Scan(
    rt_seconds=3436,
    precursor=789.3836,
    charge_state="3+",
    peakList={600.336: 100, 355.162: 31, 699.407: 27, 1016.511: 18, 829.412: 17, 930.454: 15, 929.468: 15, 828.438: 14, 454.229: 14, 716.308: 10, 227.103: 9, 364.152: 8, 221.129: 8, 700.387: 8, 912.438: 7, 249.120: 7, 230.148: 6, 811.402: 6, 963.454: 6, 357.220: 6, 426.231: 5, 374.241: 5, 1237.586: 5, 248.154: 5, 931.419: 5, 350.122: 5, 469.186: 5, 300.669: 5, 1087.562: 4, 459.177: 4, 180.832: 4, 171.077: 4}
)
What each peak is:
374.24  y3 +QVK
600.34  y5 +PE
300.67  y5²⁺
699.41  y6 +V
828.44  y7 +E
1016.51  y9 +ST
1087.56  y10 +A
230.15  b2 +TK
716.31  b7
829.41  b8 +I
930.45  b9 +T
357.22  y3-NH3
811.40  b8-H2O
912.44  b9-H2O
227.10  int PE
355.16  int PEQ
364.15  int TFD
454.23  int VPEQ
Interpretation: TKENGGEITFDSASTEVPEQVK (fairly high, 90%)
PTMs: none; Formula: C100H160N26O40; Theoretical neutral mass: 2365.1285 Da; Intensity explained: 78%; From protein: Foldase protein PrsA (prsA, Q97R51); Protein positions: 186-207; Neutral mass: 2365.129 Da; Residues the ladder does not order: T1-K2, E3-E7, F10-S12, S14-T15, P18-E19, Q20-K22

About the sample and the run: The sample material stems from Streptococcus pneumoniae TIGR4. Sample details: strain: TIGR4; material: purified 70S ribosome; genotype: wild type; extract: in-gel trypsin digest, three gel slices. The peptides come from proteins digested with trypsin. Note that the instrument was Q Exactive HF.